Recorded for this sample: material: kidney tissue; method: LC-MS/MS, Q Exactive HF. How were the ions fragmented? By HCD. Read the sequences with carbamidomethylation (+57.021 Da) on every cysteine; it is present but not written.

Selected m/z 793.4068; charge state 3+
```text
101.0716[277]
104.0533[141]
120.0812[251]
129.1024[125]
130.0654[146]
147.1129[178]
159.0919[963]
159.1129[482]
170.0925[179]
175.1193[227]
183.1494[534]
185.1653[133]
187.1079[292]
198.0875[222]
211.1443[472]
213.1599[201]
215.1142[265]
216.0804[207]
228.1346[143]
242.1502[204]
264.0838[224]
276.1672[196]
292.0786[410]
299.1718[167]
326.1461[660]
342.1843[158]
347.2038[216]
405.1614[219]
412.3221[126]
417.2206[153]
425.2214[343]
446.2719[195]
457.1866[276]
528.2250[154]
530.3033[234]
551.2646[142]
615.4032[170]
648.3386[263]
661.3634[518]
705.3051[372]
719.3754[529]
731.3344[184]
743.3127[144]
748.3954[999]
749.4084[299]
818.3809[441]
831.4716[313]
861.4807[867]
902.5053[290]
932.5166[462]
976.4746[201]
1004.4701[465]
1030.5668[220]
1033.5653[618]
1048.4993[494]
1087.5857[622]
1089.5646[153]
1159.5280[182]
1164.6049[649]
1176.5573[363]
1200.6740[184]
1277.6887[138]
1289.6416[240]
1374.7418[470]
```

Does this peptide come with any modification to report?
The answer is no.

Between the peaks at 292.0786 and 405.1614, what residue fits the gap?
Gap of 113.0828 observed, consistent with residue mass 113.0841 for leucine or isoleucine (L/I).

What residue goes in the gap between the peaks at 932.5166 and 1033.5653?
Here the gap is 101.0487, a match for threonine (T) with its residue mass of 101.0477.

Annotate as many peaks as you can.
175.1193 [y1 +R], 276.1672 [y2 +T], 347.2038 [y3 +A], 446.2719 [y4 +V], 661.3634 [y6 +SQ], 748.3954 [y7 +S], 861.4807 [y8 +L], 932.5166 [y9 +A], 1033.5653 [y10 +T], 1164.6049 [y11 +M], 1277.6887 [y12 +I], 1374.7418 [y13 +P], 292.0786 [b2 +CM], 405.1614 [b3 +I], 705.3051 [b7], 1004.4701 [b9 +LW], 264.0838 [a2], 976.4746 [a9], 183.1494 [internal PI-CO], 211.1443 [internal PI], 228.1346 [internal QV], 299.1718 [internal QVA], 342.1843 [internal PIM], 101.0716 [imm(Q)], 104.0533 [imm(M)], 159.0919 [imm(W)]

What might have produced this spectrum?
CMITGAALWPIMTALSSQVATR (confidence 0.99)

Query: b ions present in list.
b2, b3, b7 and b9.

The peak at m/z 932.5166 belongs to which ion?
At m/z 932.5166: y9, corresponding to the last 9 residues (ALSSQVATR), charge 1+.

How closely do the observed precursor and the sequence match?
Using the theoretical m/z of 793.4058, one obtains an error of +1.2 ppm.